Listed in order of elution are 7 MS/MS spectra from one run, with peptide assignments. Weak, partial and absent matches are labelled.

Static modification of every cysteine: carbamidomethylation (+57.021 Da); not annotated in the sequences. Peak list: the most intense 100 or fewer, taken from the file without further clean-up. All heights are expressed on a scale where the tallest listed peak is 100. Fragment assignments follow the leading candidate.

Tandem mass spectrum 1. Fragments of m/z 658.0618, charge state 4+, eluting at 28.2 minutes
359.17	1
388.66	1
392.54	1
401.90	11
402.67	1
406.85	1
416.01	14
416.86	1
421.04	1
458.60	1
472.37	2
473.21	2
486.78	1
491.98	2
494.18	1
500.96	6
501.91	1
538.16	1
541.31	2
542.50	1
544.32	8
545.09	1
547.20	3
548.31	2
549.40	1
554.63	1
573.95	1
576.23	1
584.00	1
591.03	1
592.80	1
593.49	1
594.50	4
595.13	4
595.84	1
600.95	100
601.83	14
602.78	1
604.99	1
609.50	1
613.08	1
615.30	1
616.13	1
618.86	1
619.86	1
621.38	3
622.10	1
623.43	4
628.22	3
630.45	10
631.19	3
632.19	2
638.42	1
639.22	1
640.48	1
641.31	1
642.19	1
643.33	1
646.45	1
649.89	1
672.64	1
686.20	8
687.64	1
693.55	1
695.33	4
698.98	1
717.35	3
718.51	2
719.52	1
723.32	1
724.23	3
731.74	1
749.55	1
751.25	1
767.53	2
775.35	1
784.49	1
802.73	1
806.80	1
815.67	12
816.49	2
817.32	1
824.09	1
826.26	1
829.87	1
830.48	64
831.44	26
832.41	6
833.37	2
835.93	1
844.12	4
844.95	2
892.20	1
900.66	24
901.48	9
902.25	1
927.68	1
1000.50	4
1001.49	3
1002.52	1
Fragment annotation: 600.95: y19^3 | 830.48: b8 | 831.44: b8 isotope | 900.66: y19^2 | 416.01: b8^2 | 815.67: y17^2 | 630.45: y13^2 | 544.32: y17^3 | 686.20: b14^2 or y14-H2O^2 | 500.96: b10^2 | 844.12: y18^2 | 1000.50: b10 | 547.20: b5 | 717.35: b7 | 1001.49: b10 isotope
Rank 1: GERGFP(ox)GLP(ox)GPSGEP(ox)GKQGPSGSSGER, probability 0.40

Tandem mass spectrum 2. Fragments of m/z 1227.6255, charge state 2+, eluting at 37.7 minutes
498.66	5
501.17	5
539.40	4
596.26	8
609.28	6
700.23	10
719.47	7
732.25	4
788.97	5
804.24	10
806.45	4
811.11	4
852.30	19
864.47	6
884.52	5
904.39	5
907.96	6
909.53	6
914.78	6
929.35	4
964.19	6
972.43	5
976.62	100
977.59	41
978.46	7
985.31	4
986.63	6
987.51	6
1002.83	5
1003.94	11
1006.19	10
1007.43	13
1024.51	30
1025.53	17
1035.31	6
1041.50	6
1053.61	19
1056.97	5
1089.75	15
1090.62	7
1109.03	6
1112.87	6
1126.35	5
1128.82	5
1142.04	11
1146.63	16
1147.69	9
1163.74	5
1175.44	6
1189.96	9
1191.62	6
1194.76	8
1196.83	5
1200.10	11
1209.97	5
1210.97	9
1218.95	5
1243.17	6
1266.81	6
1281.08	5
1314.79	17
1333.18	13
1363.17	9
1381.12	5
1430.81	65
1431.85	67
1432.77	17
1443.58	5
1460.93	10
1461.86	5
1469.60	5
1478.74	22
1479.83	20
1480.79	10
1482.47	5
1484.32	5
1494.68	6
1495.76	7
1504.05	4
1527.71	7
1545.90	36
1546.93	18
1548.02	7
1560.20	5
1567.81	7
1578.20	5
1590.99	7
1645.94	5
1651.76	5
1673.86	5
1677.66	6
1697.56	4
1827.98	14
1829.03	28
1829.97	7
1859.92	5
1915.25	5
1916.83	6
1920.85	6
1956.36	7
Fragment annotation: 976.62: y10 | 1431.85: y15 isotope | 1430.81: y15 | 977.59: y10 isotope | 1545.90: y16 | 1024.51: b12 | 1478.74: b17 | 1479.83: b17 isotope | 1053.61: a13 | 1546.93: y16 isotope | 1025.53: b12 isotope | 1146.63: y12 | 1089.75: y11 | 1827.98: y19 | 1007.43: b12-NH3 | 1147.69: y12 isotope | 1194.76: b14 | 596.26: y6 | 1090.62: y11 isotope | 909.53: b11 | 609.28: b8-H2O | 986.63: y21^2 | 1673.86: y17 | 539.40: y5 | 806.45: y8
Rank 1: GPP(ox)GSAGSPGKDGLNGLP(ox)GPIGPP(ox)GPR, probability 0.55; else GPP(ox)GSAGSPGKDGLNGLP(ox)GPIGP(ox)PGPR, probability 0.10
The fragments leave the site open.

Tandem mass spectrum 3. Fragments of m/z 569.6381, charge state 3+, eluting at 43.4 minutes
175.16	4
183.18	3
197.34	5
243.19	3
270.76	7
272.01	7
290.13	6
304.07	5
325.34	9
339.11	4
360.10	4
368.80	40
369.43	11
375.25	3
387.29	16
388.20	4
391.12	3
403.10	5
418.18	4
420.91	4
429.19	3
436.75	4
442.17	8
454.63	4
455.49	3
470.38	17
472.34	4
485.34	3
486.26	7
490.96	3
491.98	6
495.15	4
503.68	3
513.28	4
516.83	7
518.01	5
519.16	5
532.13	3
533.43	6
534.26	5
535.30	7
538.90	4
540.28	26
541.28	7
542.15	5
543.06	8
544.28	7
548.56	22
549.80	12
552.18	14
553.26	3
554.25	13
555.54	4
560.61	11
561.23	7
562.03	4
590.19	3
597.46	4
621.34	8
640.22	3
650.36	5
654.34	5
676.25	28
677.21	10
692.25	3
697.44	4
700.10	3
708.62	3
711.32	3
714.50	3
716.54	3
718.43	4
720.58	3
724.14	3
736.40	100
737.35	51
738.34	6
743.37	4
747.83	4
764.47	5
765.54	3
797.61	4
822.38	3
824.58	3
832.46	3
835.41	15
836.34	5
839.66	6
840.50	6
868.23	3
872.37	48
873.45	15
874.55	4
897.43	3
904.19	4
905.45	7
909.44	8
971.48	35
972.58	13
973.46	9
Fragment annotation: 736.40: y6 | 737.35: y6 isotope | 872.37: b7 | 368.80: y6^2 | 971.48: b8 | 676.25: b5 | 540.28: y4 | 387.29: b6^2 | 835.41: y7 | 873.45: b7 isotope | 972.58: b8 isotope | 677.21: b5 isotope | 621.34: y5-H2O | 541.28: y4 isotope | 290.13: y2 | 403.10: y3 | 836.34: y7 isotope | 175.16: y1 | 495.15: b4-H2O | 513.28: b4
Rank 1: (carb)-DRPTYPVVPVHLDR, probability 0.30

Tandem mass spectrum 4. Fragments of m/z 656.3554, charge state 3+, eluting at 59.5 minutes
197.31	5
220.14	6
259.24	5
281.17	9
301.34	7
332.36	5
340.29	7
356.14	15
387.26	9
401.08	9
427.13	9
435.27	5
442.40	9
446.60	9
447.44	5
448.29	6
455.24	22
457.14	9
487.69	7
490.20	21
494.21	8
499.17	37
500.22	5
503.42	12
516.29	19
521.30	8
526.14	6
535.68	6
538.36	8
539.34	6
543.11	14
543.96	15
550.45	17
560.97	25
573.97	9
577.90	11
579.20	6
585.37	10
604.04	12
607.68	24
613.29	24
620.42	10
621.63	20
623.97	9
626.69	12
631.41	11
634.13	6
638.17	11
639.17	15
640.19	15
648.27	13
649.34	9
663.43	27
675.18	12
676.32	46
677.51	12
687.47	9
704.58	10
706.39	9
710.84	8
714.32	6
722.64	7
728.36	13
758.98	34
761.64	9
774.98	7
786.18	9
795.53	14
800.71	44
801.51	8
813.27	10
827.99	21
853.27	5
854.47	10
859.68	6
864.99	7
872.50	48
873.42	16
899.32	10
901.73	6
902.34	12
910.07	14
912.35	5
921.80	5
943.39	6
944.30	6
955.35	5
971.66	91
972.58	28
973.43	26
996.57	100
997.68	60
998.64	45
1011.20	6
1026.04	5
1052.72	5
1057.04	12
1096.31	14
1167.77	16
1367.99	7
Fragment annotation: 996.57: y8 | 971.66: b8 | 997.68: y8 isotope | 872.50: b7 | 676.32: b5 | 800.71: y6 | 499.17: y8^2 | 972.58: b8 isotope | 663.43: y5 | 550.45: y4 | 873.42: b7 isotope | 1167.77: b10 | 728.36: y12^2 | 677.51: b5 isotope | 604.04: y15^3 | 854.47: b7-H2O | 401.08: y6^2 | 387.26: b6^2 | 901.73: b15^2 | 435.27: y3 | 332.36: y5^2
Rank 1: (carb)-DRPTYPVVPVHLDRLF, probability 0.75

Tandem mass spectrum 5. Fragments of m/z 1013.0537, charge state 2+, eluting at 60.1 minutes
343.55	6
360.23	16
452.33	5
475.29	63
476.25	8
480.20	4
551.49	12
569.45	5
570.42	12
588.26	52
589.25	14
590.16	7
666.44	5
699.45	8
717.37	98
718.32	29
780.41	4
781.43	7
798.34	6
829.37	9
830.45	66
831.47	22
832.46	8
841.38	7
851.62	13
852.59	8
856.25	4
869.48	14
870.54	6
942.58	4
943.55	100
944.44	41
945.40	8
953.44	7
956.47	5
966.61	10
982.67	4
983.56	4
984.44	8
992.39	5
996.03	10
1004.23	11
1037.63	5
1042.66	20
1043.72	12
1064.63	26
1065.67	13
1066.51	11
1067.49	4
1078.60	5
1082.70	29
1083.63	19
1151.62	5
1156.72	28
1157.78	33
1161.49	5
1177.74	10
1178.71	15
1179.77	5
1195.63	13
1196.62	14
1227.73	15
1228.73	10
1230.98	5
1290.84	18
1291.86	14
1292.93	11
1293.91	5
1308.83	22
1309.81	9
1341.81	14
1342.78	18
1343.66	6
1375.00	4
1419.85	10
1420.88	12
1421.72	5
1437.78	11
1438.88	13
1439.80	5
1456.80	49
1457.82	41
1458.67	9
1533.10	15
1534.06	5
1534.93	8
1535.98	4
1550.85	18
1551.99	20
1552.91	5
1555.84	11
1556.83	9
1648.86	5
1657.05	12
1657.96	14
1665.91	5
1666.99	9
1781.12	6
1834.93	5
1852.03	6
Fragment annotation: 943.55: y8 | 717.37: y6 | 830.45: y7 | 475.29: y4 | 588.26: y5 | 1456.80: y13 | 1457.82: y13 isotope | 944.44: y8 isotope | 1082.70: b11 | 718.32: y6 isotope | 1156.72: y10 | 1064.63: b11-H2O | 831.47: y7 isotope | 1308.83: b13 | 1551.99: b15 isotope | 1042.66: y9 | 1083.63: b11 isotope | 1290.84: b13-H2O | 1550.85: b15 | 360.23: y3 | 1178.71: b12-NH3 | 1227.73: y11 | 589.25: y5 isotope | 1291.86: b13-H2O isotope | 869.48: b9 | 1657.96: y15 isotope | 1341.81: y12 | 1195.63: b12 | 1065.67: b11-H2O isotope | 1420.88: b14-NH3 | 551.49: b6-H2O | 1657.05: y15 | 1043.72: y9 isotope | 1437.78: b14 | 1004.23: precursor-H2O^2 | 1555.84: y14 | 1228.73: y11 isotope | 1419.85: b14-H2O | 966.61: b10-NH3 | 1177.74: b12-H2O | 1309.81: b13 isotope | 1556.83: y14 isotope | 476.25: y4 isotope | 699.45: y6-H2O | 781.43: b8-NH3 | 798.34: b8 | 870.54: b9 isotope | 1179.77: b12-NH3 isotope | 1421.72: b14-NH3 isotope | 1665.91: b16 | 452.33: b5-H2O | 666.44: b7-H2O | 1648.86: b16-NH3 | 569.45: b6 | 956.47: y18^2 | 983.56: b10 | 780.41: b8-H2O
Rank 1: ILAATVDNANVLLQ(deam)IDNAR, probability 0.99
Theoretical neutral mass: 2024.0902 Da
Error: +1.3 ppm
Cleavages seen: 14 of 18
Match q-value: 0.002

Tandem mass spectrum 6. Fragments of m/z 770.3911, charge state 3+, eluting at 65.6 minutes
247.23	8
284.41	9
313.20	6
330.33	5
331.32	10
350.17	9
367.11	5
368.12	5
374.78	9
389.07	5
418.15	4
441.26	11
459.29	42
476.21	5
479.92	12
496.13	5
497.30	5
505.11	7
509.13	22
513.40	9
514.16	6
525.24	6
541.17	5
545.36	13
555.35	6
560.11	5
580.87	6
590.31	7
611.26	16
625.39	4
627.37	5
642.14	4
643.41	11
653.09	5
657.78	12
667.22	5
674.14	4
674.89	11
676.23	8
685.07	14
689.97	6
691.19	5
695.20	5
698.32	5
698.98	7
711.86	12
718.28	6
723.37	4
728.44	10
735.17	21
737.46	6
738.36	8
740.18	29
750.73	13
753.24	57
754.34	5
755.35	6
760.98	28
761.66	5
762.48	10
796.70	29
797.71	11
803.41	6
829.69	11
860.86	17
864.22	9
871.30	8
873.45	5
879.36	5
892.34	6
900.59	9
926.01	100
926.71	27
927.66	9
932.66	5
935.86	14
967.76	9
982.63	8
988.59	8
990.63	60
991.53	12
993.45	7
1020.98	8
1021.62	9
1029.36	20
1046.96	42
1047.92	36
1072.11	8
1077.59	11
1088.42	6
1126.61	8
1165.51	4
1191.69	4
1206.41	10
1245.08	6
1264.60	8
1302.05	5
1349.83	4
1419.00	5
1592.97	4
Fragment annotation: 926.01: y15^2 | 990.63: y16^2 | 1046.96: y17^2 | 459.29: b4 | 796.70: y13^2 | 740.18: y12^2 | 860.86: y14^2 | 611.26: y10^2 | 441.26: b4-H2O | 590.31: b5 | 993.45: y8 | 1088.42: b9 | 718.28: b6 | 330.33: b3 | 497.30: y8^2 | 723.37: b12^2 | 1349.83: y11
Rank 1: TDLEMQIEQLN(deam)EELAYLKK, probability 0.60; else TDLEMQIEQ(deam)LNEELAYLKK, probability 0.35
The fragments leave the site open.

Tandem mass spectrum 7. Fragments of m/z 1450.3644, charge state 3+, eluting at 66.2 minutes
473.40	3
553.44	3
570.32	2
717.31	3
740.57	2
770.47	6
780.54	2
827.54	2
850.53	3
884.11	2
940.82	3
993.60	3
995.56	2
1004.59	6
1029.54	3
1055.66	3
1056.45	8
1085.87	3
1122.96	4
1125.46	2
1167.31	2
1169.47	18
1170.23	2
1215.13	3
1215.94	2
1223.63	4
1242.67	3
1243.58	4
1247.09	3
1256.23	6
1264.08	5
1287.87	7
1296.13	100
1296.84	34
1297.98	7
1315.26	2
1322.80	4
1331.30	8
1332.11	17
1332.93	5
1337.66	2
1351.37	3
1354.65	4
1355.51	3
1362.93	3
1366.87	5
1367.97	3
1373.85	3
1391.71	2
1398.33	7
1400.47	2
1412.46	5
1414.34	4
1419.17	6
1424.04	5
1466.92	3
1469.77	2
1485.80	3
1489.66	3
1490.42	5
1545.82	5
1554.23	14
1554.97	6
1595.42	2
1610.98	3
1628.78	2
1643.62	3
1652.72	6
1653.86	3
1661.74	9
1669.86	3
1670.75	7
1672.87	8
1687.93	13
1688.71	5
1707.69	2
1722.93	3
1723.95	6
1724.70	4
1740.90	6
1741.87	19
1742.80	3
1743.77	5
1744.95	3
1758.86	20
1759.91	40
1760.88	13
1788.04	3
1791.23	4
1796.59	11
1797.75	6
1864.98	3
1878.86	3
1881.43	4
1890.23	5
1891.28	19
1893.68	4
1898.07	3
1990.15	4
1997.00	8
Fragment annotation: 1296.13: y22^2 | 1758.86: b17 | 1741.87: b17-NH3 | 1169.47: y19^2 | 1332.11: y23^2 or y36^3 | 1554.23: y27^2 | 1687.93: b16 | 1796.59: y32^2 | 1997.00: y36^2 | 1670.75: b16-NH3 | 1354.65: b13-NH3 | 1742.80: b17-NH3 isotope | 717.31: y6 | 1029.54: b10 | 1242.67: b12 | 1355.51: b13-NH3 isotope
Rank 1: DLQNVSTGDVNVEMNAAPGVDLTQ(deam)LLNNM(ox)RNQYEQLAEK, probability 0.45; else DLQNVSTGDVNVEMN(deam)AAPGVDLTQLLNNM(ox)RNQYEQLAEK, probability 0.15; else DLQNVSTGDVNVEMNAAPGVDLTQLLN(deam)NM(ox)RNQYEQLAEK, probability 0.15; else DLQNVSTGDVNVEMNAAPGVDLTQLLNN(deam)M(ox)RNQYEQLAEK, probability 0.05
The fragments leave the site open.

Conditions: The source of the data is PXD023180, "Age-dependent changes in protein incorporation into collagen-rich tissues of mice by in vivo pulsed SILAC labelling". The sample was prepared from Mus musculus. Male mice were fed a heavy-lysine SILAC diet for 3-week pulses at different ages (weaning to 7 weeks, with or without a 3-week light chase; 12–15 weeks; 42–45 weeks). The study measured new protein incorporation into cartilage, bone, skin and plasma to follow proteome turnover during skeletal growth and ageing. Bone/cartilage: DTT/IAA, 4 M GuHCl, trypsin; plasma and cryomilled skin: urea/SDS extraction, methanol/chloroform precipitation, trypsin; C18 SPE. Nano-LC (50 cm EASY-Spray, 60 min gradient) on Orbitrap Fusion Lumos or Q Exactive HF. Conditions of this sample: treatment: pulsed SILAC heavy lysine diet. For digestion, trypsin was used. Fragmentation mode: CID. MS2 resolution: low (0.5 m/z tolerance).